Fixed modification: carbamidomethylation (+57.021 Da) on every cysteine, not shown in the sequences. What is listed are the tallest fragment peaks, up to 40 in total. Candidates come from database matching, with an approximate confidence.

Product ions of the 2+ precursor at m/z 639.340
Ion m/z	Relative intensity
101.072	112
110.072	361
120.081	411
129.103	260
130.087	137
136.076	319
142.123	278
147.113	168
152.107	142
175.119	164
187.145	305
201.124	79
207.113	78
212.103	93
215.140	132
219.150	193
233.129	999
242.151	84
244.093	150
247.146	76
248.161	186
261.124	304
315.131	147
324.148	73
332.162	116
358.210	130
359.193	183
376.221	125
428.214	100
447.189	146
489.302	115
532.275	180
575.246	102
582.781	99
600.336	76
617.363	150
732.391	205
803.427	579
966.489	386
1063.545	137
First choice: LTPYADQLQTK (99%)
Monoisotopic mass: 1276.6663 Da
Bond coverage: 9 of 10
Measured neutral mass: 1276.665 Da
Identified fragments:
mz,ion
101.072,Imm-Q
129.103,y1-H2O
130.087,y1-NH3
136.076,Imm-Y
147.113,y1
187.145,a2
215.140,b2
233.129,int(PY-CO)
242.151,int(QL)
244.093,int(DQ)
248.161,y2
261.124,int(PY)
315.131,int(ADQ)
332.162,int(PYA)
358.210,y3-H2O
359.193,y3-NH3
376.221,y3
428.214,int(ADQL)
447.189,int(PYAD)
489.302,y4
532.275,y9++
575.246,int(PYADQ)
600.336,y5-NH3
617.363,y5
732.391,y6
803.427,y7
966.489,y8
1063.545,y9

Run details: Peptides were produced with trypsin as the protease. Precursors were fragmented using HCD; instrument: Q Exactive.